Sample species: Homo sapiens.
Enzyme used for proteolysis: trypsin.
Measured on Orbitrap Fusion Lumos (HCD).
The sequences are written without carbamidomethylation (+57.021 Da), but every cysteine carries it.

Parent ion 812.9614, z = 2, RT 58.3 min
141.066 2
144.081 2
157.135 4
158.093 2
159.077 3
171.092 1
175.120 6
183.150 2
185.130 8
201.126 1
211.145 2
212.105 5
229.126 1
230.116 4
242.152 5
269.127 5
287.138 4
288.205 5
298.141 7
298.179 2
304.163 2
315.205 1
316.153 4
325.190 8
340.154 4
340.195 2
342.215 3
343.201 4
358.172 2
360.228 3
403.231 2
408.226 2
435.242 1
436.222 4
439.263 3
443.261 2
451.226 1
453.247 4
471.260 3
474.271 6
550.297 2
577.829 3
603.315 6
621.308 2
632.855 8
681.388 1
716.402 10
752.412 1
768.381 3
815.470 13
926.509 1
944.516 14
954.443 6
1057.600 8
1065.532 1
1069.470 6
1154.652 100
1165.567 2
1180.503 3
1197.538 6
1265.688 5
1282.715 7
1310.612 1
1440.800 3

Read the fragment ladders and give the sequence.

The precursor sits at m/z 812.9614 with charge 2+, so the neutral mass is 1623.908 Da.

The y series is read from the C-terminus and starts from water plus a proton (19.018):
y1 175.120: +156.102 = R
y2 304.163: +129.043 = perhaps E
y3 403.231: +99.068 = V
y4 474.271: +71.040 = A
y5 603.315: +129.044 = E
y6 716.402: +113.087 = L/I
y7 815.470: +99.068 = V
y8 944.516: +129.046 = E
y9 1057.600: +113.084 = L/I
y10 1154.652: +97.052 = P
y11 1282.715: +128.063 = Q
Interval from the last y ion to the full peptide (MH+): 342.20 = an unassigned stretch

Starting from a proton (1.007), the b series reads from the N-terminus:
b2 185.130: +184.123 = a gap that fits A + L/I (order open)
b3 242.152: +57.022 = G
b4 343.201: +101.049 = T
b5 471.260: +128.059 = Q

That gives <gap 184.123>GTQPLEVLEAV<gap 129.043>R; these steps do not settle the rest. Any L could be I.

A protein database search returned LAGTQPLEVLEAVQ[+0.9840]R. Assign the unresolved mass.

LA weighs 184.121, for the gap of 184.123.
Q[+0.9840] weighs 129.043, for the gap of 129.043.
Its calculated mass is 1623.883 Da, and the precursor gives 1623.908.

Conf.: 0.99
Fragment assignments:
* 175.120 = y1
* 304.163 = y2
* 403.231 = y3
* 474.271 = y4
* 603.315 = y5
* 716.402 = y6
* 815.470 = y7
* 944.516 = y8
* 1057.600 = y9
* 1154.652 = y10
* 577.829 = y10^2
* 1282.715 = y11
* 185.130 = b2
* 242.152 = b3
* 343.201 = b4
* 471.260 = b5
* 158.093 = y1-NH3
* 287.138 = y2-NH3
* 926.509 = y8-H2O
* 1265.688 = y11-NH3
* 632.855 = y11-H2O^2
* 325.190 = b4-H2O
* 453.247 = b5-H2O
* 157.135 = a2
* 315.205 = a4
* 141.066 = int(GT-H2O)
* 159.077 = int(GT)
* 183.150 = int(PL-CO)
* 211.145 = int(PL)
* 212.105 = int(TQ-H2O)
* 230.116 = int(TQ)
* 439.263 = int(PLEV)
* 681.388 = int(PLEVLE)